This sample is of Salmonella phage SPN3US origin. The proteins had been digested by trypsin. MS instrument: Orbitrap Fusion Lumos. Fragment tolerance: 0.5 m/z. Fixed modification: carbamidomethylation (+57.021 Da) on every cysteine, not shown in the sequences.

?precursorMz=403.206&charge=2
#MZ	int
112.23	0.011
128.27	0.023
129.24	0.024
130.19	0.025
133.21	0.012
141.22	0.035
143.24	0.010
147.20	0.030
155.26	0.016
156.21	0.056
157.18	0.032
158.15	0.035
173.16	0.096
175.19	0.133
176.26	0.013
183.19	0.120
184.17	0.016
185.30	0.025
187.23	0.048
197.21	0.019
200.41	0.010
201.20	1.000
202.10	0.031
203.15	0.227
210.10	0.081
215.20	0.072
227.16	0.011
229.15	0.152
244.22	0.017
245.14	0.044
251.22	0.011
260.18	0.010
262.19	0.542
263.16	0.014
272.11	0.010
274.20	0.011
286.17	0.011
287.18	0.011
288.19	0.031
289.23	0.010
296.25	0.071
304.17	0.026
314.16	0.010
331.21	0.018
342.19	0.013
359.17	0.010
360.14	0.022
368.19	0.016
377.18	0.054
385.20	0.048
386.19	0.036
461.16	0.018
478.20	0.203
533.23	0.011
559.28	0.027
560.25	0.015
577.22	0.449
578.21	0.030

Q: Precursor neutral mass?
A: First m/z − 1.00728, then × 2: 804.397 Da.

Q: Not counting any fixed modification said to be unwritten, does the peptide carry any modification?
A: No, nothing to report.

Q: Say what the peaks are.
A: y1 = 175.19, y2 = 262.19, y3 = 377.18, y4 = 478.20, y5 = 577.22, b2 = 229.15, y1-17 = 158.15, y2-17 = 245.14, y3-17 = 360.14, y5-18 = 559.28, a2 = 201.20, y5 isotope = 578.21

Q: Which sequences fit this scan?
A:
1) DIVTDSR, 0.99